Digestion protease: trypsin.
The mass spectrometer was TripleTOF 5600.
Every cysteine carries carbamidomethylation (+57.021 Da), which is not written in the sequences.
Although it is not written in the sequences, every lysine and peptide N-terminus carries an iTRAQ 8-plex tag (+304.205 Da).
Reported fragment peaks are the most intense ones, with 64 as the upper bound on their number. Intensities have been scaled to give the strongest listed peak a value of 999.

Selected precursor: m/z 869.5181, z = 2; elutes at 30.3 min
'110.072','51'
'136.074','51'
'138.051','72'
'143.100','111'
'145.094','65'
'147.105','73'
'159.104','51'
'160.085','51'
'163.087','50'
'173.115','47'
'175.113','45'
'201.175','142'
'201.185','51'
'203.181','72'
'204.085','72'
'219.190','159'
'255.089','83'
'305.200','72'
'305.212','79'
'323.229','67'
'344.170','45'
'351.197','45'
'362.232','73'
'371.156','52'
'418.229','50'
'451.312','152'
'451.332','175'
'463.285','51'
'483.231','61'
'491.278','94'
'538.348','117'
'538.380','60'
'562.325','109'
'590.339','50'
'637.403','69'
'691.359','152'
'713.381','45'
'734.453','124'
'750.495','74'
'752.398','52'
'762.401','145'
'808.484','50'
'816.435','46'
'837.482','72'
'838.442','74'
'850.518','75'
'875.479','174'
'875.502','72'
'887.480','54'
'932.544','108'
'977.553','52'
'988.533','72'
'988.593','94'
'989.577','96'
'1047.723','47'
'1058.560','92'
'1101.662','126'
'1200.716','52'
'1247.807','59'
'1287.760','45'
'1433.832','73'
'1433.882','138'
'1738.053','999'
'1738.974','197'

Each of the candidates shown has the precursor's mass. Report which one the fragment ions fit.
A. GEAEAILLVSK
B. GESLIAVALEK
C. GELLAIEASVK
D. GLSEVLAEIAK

The answer is A. Tally of matched b and y ions: 14 for A, 6 for B, 7 for C and 3 for D.

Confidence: near certain, 99%
Assignments: 305.212 -> intact tag, 362.232 -> b(1), 451.312 -> y(1), 463.285 -> a(2), 491.278 -> b(2), 538.348 -> y(2), 562.325 -> b(3), 691.359 -> b(4), 750.495 -> y(4), 762.401 -> b(5), 875.479 -> b(6), 1047.723 -> y(7), 1101.662 -> b(8), 1200.716 -> b(9), 1247.807 -> y(9), 1287.760 -> b(10), 1738.053 -> p